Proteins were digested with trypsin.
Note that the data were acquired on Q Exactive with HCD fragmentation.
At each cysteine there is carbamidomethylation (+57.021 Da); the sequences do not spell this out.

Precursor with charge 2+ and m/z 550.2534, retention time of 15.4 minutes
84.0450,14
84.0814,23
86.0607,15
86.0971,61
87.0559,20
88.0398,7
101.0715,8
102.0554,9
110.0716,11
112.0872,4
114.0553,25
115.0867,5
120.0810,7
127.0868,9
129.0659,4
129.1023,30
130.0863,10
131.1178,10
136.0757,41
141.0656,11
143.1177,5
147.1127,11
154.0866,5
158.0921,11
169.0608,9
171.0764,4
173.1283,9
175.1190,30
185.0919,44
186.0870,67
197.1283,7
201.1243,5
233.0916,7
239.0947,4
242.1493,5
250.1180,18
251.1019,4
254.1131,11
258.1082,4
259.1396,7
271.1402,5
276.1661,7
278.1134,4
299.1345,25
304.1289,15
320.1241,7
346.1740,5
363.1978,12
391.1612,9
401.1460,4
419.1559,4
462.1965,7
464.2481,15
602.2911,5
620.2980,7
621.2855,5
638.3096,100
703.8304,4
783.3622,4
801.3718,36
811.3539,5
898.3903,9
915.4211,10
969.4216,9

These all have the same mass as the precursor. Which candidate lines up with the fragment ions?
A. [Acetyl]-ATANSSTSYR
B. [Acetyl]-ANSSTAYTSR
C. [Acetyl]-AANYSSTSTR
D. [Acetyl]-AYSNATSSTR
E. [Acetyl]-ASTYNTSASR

The answer is C, [Acetyl]-AANYSSTSTR.

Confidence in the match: very high, 99%
Peaks accounted for: a1+ at 86.0607; N immonium at 87.0559; R-NH3 immonium at 112.0872; b1+ at 114.0553; Y immonium at 136.0757; y1-NH3+ at 158.0921; y1+ at 175.1190; b2+ at 185.0919; int(AN) at 186.0870; int(YS-H2O) at 233.0916; int(NY-CO) at 250.1180; int(YS) at 251.1019; y2-NH3+ at 259.1396; a3+ at 271.1402; y2+ at 276.1661; int(NY) at 278.1134; b3+ at 299.1345; y3-NH3+ at 346.1740; y3+ at 363.1978; b4+ at 462.1965; y4+ at 464.2481; y6-H2O+ at 620.2980; y6-NH3+ at 621.2855; y6+ at 638.3096; y7-H2O+ at 783.3622; y7+ at 801.3718; y8-NH3+ at 898.3903; y8+ at 915.4211; y9-NH3+ at 969.4216